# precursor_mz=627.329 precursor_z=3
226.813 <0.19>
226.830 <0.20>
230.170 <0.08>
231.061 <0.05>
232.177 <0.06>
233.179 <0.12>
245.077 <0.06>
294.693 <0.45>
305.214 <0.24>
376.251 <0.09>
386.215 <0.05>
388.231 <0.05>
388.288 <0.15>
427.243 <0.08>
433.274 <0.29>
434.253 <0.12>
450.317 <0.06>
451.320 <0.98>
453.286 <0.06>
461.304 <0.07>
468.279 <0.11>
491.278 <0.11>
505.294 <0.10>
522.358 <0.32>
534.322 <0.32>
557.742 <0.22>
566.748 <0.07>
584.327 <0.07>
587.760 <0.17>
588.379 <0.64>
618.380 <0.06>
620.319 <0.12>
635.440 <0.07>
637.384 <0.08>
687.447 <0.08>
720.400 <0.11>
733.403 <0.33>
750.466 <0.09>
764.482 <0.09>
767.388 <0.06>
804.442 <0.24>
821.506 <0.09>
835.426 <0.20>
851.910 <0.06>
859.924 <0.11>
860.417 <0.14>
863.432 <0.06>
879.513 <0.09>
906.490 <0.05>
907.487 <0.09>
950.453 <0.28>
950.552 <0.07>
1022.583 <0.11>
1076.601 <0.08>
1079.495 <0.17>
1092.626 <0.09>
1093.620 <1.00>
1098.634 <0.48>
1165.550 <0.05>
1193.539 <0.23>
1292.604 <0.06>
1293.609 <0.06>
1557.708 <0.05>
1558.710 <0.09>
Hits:
#1 [TMTpro]-QTWDDENVHK[TMTpro], very high
Modified residues: a TMTpro tag on the N-terminus and a TMTpro tag on K10; Calculated mass: 1878.9721 Da
Ion assignments: 451.320 = y1 | 588.379 = y2 | 294.693 = y2++ | 687.447 = y3 | 433.274 = b1 | 534.322 = b2 | 720.400 = b3 | 835.426 = b4 | 950.453 = b5 | 1079.495 = b6 | 1193.539 = b7 | 1292.604 = b8 | 1165.550 = a7 | 305.214 = cleaved tag | 1293.609 = b8 13C

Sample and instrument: Protein cleavage by trypsin. What were the spectra measured on? Orbitrap Fusion Lumos.